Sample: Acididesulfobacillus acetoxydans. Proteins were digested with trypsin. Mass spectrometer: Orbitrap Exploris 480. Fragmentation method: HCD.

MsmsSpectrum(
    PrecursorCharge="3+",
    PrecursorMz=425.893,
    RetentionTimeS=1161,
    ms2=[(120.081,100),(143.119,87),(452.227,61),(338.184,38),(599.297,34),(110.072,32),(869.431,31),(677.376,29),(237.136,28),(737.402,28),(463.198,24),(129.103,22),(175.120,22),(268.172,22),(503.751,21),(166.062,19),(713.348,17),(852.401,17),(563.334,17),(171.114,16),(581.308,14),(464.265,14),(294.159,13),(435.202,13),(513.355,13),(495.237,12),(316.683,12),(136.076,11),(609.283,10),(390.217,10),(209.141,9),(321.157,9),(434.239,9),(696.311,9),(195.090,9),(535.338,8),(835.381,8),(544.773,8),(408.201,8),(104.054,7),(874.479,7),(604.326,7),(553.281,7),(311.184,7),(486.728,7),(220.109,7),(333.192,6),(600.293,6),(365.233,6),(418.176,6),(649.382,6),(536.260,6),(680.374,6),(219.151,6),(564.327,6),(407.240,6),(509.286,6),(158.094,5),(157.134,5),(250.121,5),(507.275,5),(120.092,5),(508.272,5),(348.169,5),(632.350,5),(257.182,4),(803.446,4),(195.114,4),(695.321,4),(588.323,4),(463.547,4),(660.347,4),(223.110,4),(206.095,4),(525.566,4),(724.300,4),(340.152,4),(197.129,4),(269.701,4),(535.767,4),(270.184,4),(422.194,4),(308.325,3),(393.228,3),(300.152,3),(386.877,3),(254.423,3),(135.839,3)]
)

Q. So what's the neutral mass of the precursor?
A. Applying (m/z − 1.00728) × 3 yields 1274.657 Da.

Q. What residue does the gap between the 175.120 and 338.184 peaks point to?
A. The residue matching the gap of 163.064 is tyrosine (Y), residue mass 163.063.

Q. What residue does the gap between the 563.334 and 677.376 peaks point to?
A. For a gap of 114.042, the match is asparagine (N), with residue mass 114.043.

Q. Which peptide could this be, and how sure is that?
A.
  GIVHGVNFNYR (confidence 0.99)

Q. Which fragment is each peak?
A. 110.072 imm H, 120.081 imm F, 136.076 imm Y, 143.119 a_2, 158.094 y_1-NH3, 171.114 b_2, 175.120 y_1, 195.090 HG internal, 209.141 VH-CO internal, 237.136 VH internal, 270.184 b_3, 294.159 VHG internal, 300.152 y_4^2, 321.157 y_2-NH3, 338.184 y_2, 393.228 VHGV internal, 407.240 b_4, 408.201 HGVN internal, 435.202 y_3-NH3, 452.227 y_3, 464.265 b_5, 495.237 y_8-NH3^2, 503.751 y_8^2, 535.338 a_6, 544.773 y_9-NH3^2, 553.281 y_9^2, 563.334 b_6, 599.297 y_4, 649.382 a_7, 660.347 b_7-NH3, 677.376 b_7, 696.311 y_5-NH3, 713.348 y_5, 852.401 y_7-NH3, 869.431 y_7

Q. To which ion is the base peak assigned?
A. m/z: 120.081 | Ion: imm F | Description: the immonium ion of phenylalanine

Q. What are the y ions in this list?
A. y1, y2, y3, y4, y5, y7, y8 and y9.

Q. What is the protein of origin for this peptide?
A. Oxidoreductase family, NAD-binding Rossmann fold (DEACI_3317, A0A8S0W4W3), residues 116 to 126.